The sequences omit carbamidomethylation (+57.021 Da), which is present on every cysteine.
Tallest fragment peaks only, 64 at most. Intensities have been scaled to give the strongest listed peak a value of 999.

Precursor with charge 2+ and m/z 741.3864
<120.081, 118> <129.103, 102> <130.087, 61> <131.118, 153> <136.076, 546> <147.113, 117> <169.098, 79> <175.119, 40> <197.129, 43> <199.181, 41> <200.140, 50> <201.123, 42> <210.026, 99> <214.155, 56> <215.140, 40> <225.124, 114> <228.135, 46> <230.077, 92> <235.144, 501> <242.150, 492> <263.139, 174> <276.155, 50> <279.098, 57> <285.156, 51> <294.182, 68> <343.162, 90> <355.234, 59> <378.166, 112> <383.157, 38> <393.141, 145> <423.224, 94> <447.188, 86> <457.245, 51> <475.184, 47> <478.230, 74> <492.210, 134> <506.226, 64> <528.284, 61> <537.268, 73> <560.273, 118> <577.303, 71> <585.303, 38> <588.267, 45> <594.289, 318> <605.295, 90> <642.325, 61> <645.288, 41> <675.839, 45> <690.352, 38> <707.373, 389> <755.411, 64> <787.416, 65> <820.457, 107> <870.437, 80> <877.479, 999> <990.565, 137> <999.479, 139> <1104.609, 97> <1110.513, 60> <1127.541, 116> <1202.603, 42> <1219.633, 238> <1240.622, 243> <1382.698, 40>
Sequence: VYDNIGILGNFEK - secure, 99%
Calculated monoisotopic mass: 1480.7562 Da
Error: +1.4 ppm
Protein: Large ribosomal subunit protein mL51 (MRPL51, Q4U2R6)
Location: 56-68
Taxon: Homo sapiens
Neutral mass: 1480.758 Da
Stretches of unproven order: none
Annotation: 120.081 = imm F, 129.103 = y1-H2O, 130.087 = y1-NH3, 136.076 = imm Y, 147.113 = y1, 200.140 = int(NI-CO), 228.135 = int(NI), 230.077 = int(DN), 235.144 = a2, 263.139 = b2, 276.155 = y2, 279.098 = int(YD), 285.156 = int(NIG), 343.162 = int(DNI), 378.166 = b3, 393.141 = int(YDN), 423.224 = y3, 475.184 = b4-NH3, 492.210 = b4, 506.226 = int(YDNI), 537.268 = y4, 577.303 = a5, 588.267 = b5-NH3, 594.289 = y5, 605.295 = b5, 645.288 = b6-NH3, 690.352 = y6-NH3, 707.373 = y6, 820.457 = y7, 877.479 = y8, 990.565 = y9, 1104.609 = y10, 1202.603 = y11-NH3, 1219.633 = y11, 1382.698 = y12

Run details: Taxon: Homo sapiens. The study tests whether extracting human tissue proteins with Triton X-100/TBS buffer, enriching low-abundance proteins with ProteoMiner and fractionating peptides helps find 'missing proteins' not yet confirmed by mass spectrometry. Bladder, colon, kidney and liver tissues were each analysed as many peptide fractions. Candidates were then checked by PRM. Sample details: material: kidney tissue; method: LC-MS/MS, Q Exactive HF. Precursors were fragmented using HCD.